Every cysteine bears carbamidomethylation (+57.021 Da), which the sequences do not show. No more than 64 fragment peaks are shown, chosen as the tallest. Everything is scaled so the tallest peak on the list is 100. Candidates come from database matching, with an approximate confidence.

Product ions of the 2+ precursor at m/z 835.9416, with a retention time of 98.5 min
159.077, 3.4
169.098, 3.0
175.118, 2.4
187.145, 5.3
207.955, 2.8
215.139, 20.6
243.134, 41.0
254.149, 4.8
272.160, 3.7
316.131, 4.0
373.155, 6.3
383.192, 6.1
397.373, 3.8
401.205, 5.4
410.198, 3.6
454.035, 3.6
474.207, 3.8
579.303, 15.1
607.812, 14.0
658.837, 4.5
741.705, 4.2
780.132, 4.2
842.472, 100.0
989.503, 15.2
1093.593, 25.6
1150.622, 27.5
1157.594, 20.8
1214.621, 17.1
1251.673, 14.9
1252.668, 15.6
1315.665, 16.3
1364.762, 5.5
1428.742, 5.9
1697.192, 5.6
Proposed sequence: IEITGPAM[+15.9949]PTEVQLR, 99%
Modified residues: oxidation on M8; Error: -1.4 ppm; Matched intensity: 88%; Cleavages seen: 7 of 14; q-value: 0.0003; Source protein: DUF4097 domain-containing protein (Bd2093, Q6MLC0); Residues: 107-121
Annotation: 842.472 (y7) | 243.134 (b2) | 1150.622 (y11-CH4SO) | 1093.593 (y10-CH4SO) | 1157.594 (y10) | 215.139 (a2) | 1214.621 (y11) | 1315.665 (y12) | 1252.668 (y12-CH4SO M+1) | 989.503 (y8) | 579.303 (y10++) | 1251.673 (y12-CH4SO) | 607.812 (y11++) | 373.155 (internal GPAM[+15.9949]) | 1428.742 (y13) | 401.205 (internal EITG) | 254.149 (internal ITG-H2O) | 316.131 (internal PAM[+15.9949]) | 272.160 (internal ITG) | 159.077 (internal TG) | 169.098 (internal PA) | 175.118 (y1)

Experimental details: Recorded for this sample: organism: Bdellovibrio bacteriovorus; material: cells; extract: whole cell extract; method: Q Exactive, HCD, 120 min gradient. The protein sample was treated with trypsin for digestion. The peptide ions were fragmented by HCD.